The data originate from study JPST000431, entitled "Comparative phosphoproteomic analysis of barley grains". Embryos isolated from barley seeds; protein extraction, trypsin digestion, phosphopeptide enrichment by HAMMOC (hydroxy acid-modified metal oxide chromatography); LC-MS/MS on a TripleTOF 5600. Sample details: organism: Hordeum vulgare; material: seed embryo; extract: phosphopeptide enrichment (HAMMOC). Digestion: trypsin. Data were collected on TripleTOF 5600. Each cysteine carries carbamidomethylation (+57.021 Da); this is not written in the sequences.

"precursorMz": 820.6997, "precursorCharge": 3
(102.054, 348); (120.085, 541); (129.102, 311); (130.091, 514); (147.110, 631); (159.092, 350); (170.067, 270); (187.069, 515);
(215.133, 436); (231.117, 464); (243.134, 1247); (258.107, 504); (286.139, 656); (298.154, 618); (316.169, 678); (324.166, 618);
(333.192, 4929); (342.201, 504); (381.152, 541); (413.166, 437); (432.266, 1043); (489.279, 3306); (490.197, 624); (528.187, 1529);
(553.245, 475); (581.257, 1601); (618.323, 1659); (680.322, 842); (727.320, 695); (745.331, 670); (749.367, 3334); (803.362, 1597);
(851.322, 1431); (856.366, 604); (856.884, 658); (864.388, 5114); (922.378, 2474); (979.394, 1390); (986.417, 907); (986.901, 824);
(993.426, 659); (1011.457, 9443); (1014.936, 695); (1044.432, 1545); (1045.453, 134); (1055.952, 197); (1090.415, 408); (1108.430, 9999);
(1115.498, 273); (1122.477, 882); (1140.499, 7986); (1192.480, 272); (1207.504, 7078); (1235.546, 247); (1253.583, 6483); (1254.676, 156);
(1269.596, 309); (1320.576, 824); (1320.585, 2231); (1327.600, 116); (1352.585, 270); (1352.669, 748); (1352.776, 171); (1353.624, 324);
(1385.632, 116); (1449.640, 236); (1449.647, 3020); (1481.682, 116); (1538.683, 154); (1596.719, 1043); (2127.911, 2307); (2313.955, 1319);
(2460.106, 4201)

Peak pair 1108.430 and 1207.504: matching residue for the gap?
gap=99.074; residue=valine (V); residue mass=99.068

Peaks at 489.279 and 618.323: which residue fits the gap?
Spacing 129.044 -> glutamate (E), residue mass 129.043.

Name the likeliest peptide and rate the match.
DGAHM[Oxidation]PPEAGEVLEFDMEGVWK [very strong]

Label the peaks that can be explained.
102.054 -> imm. E, 129.102 -> y1-H2O+, 147.110 -> y1+, 159.092 -> imm. W, 243.134 -> int(LE), 258.107 -> int(EAG), 286.139 -> int(GEV), 316.169 -> y2-NH3+, 333.192 -> y2+, 342.201 -> int(EVL), 381.152 -> b4+, 432.266 -> y3+, 489.279 -> y4+, 490.197 -> b10++, 528.187 -> b5+, 581.257 -> int(PPEAGE), 618.323 -> y5+, 749.367 -> y6+, 851.322 -> b8+, 856.366 -> b16++, 864.388 -> y7+, 922.378 -> b9+, 979.394 -> b10+, 986.417 -> b18++, 1011.457 -> y8+, 1014.936 -> b19++, 1044.432 -> b11-CH4SO+, 1090.415 -> b11-H2O+, 1108.430 -> b11+, 1122.477 -> y9-H2O+, 1140.499 -> y9+, 1207.504 -> b12+, 1253.583 -> y10+, 1320.585 -> b13+, 1352.669 -> y11+, 1385.632 -> b14-CH4SO+, 1449.640 -> b14+, 1481.682 -> y12+, 1596.719 -> b15+, 2127.911 -> b20+, 2313.955 -> b21+

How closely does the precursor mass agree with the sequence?
The m/z calculates to 820.6997, so the error is 0.0 ppm.

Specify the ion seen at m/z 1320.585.
m/z 1320.585 is b13+: the first 13 residues (DGAHMPPEAGEVL), charge 1+.

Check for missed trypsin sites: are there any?
Missed cleavages: none.